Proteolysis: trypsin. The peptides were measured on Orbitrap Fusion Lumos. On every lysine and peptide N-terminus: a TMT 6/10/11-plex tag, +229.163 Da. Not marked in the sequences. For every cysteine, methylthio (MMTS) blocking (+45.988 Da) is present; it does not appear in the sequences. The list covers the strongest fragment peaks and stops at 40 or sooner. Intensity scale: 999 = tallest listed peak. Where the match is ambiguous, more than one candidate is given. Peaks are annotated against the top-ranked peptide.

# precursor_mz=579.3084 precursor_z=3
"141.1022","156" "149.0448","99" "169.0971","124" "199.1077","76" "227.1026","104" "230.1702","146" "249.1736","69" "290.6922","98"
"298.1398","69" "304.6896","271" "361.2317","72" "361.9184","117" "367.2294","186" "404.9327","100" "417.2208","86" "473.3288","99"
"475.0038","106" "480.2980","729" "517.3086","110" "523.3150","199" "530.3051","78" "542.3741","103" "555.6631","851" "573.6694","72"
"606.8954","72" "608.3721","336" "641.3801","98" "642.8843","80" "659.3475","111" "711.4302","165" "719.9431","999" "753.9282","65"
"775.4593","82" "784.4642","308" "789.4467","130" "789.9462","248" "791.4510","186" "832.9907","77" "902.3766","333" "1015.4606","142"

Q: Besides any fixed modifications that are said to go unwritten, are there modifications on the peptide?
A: Yes, list phosphorylation on Y6.

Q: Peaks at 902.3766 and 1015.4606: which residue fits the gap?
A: The gap comes to 113.0840. The residue that fits is leucine or isoleucine (L/I), residue mass 113.0841.

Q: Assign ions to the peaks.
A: 417.2208: y3 +NQR, 530.3051: y4 +I, 659.3475: y5 +E, 902.3766: y6 +Y(ph), 1015.4606: y7 +I, 367.2294: b1 +H, 608.3721: b3 +LQ, 304.6896: b3++, 361.2317: b4++ +I, 230.1702: cleaved tag

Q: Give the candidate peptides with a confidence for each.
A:
1. HLQIIY(ph)EINQR, very high, 99%

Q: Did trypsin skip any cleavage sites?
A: None present.

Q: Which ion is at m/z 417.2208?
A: The peak at m/z 417.2208 is y3: the last 3 residues (NQR), charge 1+.

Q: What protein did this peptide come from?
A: Glycogen phosphorylase, muscle form (Pygm, Q9WUB3), residues 400 to 410 (not unique: other genes encoding it, 1).